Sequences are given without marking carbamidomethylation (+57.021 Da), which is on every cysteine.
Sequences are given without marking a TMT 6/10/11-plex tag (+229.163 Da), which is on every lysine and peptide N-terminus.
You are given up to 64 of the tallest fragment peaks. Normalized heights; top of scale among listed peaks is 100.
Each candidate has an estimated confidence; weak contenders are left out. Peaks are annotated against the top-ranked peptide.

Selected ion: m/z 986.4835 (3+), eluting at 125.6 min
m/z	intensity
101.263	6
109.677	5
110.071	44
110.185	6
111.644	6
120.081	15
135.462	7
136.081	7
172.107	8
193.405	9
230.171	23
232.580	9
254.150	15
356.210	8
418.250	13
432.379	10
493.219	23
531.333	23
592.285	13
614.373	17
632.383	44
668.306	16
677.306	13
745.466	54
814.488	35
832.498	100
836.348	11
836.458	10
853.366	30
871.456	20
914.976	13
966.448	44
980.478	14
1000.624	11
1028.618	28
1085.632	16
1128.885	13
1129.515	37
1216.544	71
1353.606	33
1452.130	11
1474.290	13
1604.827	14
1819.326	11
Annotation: y4 = 493.219 | y5 = 592.285 | y7 = 853.366 | y8 = 966.448 | y9 = 1129.515 | y10 = 1216.544 | y11 = 1353.606 | y11++ = 677.306 | b2 = 418.250 | b3 = 531.333 | b4 = 632.383 | b5 = 745.466 | b6 = 832.498 | b8 = 1028.618 | b9 = 1085.632 | b13 = 1604.827 | b14++ = 871.456 | b15++ = 914.976 | y7-NH3 = 836.348 | y11-H2O++ = 668.306 | b4-H2O = 614.373 | b6-H2O = 814.488 | a8 = 1000.624 | precursor-H2O+++ = 980.478 | internal PVG = 254.150 | immonium H = 110.071 | immonium F = 120.081 | intact tag = 230.171
Rank 1: STLTLSPVGFENEHSYLCTVTCGR (high)
Mods: only the fixed ones | Elemental formula: C124[13C]4H202N33[15N]O42S2 | Calculated monoisotopic mass: 2956.4262 Da | Error: +0.8 ppm | Backbone bonds with an ion: 14 of 23 | Protein match: Ig-like domain-containing protein (VCAM1, A0ABI7Z2Z2) | Position in protein: 423-446 | Organism: Felis catus | Observed mass: 2956.429 Da

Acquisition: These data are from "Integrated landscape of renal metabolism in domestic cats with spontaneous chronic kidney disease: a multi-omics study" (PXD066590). Source species: Felis catus. Experimental condition: material: kidney medulla. Peptides were generated by digestion with trypsin. Instrument used: Orbitrap Fusion Lumos.